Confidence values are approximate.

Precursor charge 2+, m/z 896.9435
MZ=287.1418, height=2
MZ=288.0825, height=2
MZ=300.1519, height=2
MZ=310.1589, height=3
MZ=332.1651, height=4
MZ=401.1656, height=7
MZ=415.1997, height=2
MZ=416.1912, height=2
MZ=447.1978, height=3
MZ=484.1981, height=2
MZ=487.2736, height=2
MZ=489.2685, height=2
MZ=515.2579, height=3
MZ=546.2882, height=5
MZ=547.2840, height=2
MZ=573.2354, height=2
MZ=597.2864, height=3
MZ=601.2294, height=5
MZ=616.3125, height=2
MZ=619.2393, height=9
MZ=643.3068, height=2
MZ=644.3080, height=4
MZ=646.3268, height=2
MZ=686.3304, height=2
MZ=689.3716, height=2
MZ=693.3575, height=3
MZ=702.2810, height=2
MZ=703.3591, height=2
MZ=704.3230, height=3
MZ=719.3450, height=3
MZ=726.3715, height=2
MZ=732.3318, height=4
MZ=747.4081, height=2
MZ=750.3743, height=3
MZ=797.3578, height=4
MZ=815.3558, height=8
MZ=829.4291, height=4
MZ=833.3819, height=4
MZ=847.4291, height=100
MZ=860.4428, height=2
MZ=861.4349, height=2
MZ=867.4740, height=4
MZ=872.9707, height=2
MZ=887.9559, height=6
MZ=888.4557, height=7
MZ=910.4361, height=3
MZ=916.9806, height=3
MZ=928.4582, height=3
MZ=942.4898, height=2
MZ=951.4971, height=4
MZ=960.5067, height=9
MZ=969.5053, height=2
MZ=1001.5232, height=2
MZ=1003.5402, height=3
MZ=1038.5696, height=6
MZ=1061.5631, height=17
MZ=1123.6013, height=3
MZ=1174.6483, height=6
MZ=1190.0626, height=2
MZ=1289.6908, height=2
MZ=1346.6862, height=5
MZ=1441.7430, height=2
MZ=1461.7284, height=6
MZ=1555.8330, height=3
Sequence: SMLDGDITIPGFGGVEGK
Assignment confidence: 99%
Molecular formula: C78H125N19O27S
Monoisotopic mass: 1791.8713 Da
Precursor mass error: +0.6 ppm
Matched intensity: 66%
Cleavages seen: 11 of 17
Source protein: Type IV pilus assembly protein PilC (pilC, Q1D0A0)
Taxon: Myxococcus xanthus
Measured neutral mass: 1791.872 Da
Matched peaks: y5 at 489.2685, y6 at 546.2882, y7 at 693.3575, y8 at 750.3743, y9 at 847.4291, y10 at 960.5067, y11 at 1061.5631, y12 at 1174.6483, y13 at 1289.6908, y14 at 1346.6862, y15 at 1461.7284, b3 at 332.1651, b4 at 447.1978, b6 at 619.2393, b7 at 732.3318, b8 at 833.3819, y9-H2O at 829.4291, y10-H2O at 942.4898, b6-H2O at 601.2294, b8-H2O at 815.3558, b9-H2O at 928.4582, internal-DGD at 288.0825, internal-LDGD at 401.1656, internal-PGFGG at 416.1912

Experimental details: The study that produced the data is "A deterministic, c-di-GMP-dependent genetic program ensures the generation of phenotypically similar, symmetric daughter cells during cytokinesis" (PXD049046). The sample derives from Myxococcus xanthus. The study asks how the diguanylate cyclase DmxA is recruited to the cell division site in Myxococcus xanthus and how its cytokinesis-timed c-di-GMP burst yields phenotypically similar daughter cells. Proximity labelling with miniTurbo-tagged baits (DmxA, FtsK) versus an sfGFP-miniTurbo control was used in cephalexin-treated cells to find divisome partners. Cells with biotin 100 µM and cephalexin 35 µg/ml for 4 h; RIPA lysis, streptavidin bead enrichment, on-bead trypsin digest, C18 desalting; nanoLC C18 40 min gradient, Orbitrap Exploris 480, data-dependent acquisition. Experimental condition: material: cells; treatment: biotin 100 µM and cephalexin 35 µg/ml; time: 4 h; medium: 1% CTT liquid medium; extract: streptavidin enrichment of biotinylated proteins, on-bead tryptic digest. Digestion: trypsin. Mass spectrometer Orbitrap Exploris 480, fragmentation HCD.